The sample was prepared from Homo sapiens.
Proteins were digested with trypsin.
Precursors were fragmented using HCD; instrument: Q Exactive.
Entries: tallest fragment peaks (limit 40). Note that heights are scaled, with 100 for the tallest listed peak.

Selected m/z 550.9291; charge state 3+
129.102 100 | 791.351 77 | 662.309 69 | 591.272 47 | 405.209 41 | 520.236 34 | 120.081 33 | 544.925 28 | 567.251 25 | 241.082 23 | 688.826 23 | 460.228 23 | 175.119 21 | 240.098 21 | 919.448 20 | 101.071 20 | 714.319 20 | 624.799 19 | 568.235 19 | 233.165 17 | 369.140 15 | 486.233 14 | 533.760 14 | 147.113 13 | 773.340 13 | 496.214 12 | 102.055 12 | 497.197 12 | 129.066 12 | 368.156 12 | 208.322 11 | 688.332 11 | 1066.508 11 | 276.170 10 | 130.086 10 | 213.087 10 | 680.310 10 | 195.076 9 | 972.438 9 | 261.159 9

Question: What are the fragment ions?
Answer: a(1) (101.071), imm E (102.055), imm F (120.081), y(1) (175.119), b(2)-H2O (240.098), b(2)-NH3 (241.082), internal FK (276.170), b(3)-H2O (368.156), b(3)-NH3 (369.140), y(3) (405.209), y(8)^2 (460.228), b(8)-H2O^2 (486.233), b(4)-H2O (496.214), b(4)-NH3 (497.197), y(4) (520.236), y(9)^2 (533.760), prec-H2O^3 (544.925), b(5)-H2O (567.251), b(5)-NH3 (568.235), y(5) (591.272), y(11)-NH3^2 (624.799), y(6) (662.309), y(12)-H2O^2 (688.332), y(12)-NH3^2 (688.826), b(6)-H2O (714.319), y(7)-H2O (773.340), y(7) (791.351), y(8) (919.448), b(8)-NH3 (972.438), y(9) (1066.508)

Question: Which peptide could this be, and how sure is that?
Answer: QEQQAFKEAADTER (prob. 0.99)

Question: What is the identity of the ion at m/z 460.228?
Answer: The ion y(8)^2 gives the peak at m/z 460.228; it corresponds to the last 8 residues (KEAADTER), charge 2+.